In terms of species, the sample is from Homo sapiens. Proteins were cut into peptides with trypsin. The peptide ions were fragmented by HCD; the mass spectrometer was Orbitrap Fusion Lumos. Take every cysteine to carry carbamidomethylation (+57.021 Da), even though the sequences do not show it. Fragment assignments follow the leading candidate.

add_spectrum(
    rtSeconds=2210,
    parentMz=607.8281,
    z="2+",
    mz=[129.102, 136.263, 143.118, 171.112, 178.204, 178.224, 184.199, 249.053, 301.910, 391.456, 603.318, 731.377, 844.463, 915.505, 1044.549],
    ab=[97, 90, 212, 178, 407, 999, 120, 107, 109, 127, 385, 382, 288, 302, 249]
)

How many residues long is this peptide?
10 residues in total.

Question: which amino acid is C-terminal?
Arginine, i.e. R.

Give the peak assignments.
143.118 (a2); 171.112 (b2); 603.318 (y4); 731.377 (y5); 844.463 (y6); 915.505 (y7); 1044.549 (y8)

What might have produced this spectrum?
* AVEALQGEK(gg)R (confidence 0.99)

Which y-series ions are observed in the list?
y4, y5, y6, y7 and y8.